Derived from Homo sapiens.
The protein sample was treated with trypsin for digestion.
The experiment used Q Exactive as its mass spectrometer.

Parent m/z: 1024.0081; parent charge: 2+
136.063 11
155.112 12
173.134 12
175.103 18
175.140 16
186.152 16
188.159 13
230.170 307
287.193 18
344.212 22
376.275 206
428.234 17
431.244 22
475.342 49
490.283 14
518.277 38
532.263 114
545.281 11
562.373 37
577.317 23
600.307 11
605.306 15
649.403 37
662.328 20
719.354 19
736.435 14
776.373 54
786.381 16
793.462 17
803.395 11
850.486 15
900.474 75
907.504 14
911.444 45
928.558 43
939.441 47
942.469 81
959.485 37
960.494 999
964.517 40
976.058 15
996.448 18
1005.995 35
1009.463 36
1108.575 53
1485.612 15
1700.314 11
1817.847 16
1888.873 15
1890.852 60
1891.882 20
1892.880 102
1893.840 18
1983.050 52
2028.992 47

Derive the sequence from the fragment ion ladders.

Precursor (2+) at m/z 1024.0081: neutral mass 2046.002 Da.

y series, C-terminal end first, starting from the mass of water plus a proton (19.018):
y1 376.275: +357.257 = K(+229.16)
y2 475.342: +99.067 = V
y3 562.373: +87.031 = S
y4 649.403: +87.030 = S
y5 736.435: +87.032 = S
y6 793.462: +57.027 = G
y7 850.486: +57.024 = G
y8 907.504: +57.018 = G
y9 964.517: +57.013 = G
y11 1108.575: +144.058 = a gap (could be G + S, in either order)
Between the last y ion and the whole peptide (MH+): 938.43 = a stretch that the mass alone does not identify

b series from the N-terminal end, starting value H+ (1.007):
b1 287.193: +286.186 = G with the terminal +229.16
b2 344.212: +57.019 = G
b3 431.244: +87.032 = S
b4 518.277: +87.033 = S
b5 605.306: +87.029 = S
b6 662.328: +57.022 = G
b7 719.354: +57.026 = G
b8 776.373: +57.019 = G
b9 939.441: +163.068 = Y
b10 996.448: +57.007 = G
b? 1485.612: +489.164 = a stretch that the mass alone does not identify
Final b -> MH+ less water: 543.39 = a stretch that the mass alone does not identify

Joining the ladders at b 996.448 and y 964.517: 87.05 = S

Peptide: (tmt)-GGSSSGGGYGSGGGGSSSVK(tmt) | calculated mass: 2046.002 Da.

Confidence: 99%
Peak assignments: 230.170 -> whole tag, 287.193 -> b1, 344.212 -> b2, 376.275 -> y1, 431.244 -> b3, 475.342 -> y2, 490.283 -> a4, 518.277 -> b4, 562.373 -> y3, 605.306 -> b5, 649.403 -> y4, 662.328 -> b6, 719.354 -> b7, 736.435 -> y5, 776.373 -> b8, 793.462 -> y6, 850.486 -> y7, 907.504 -> y8, 911.444 -> a9, 939.441 -> b9, 964.517 -> y9, 996.448 -> b10, 1108.575 -> y11, 1485.612 -> b17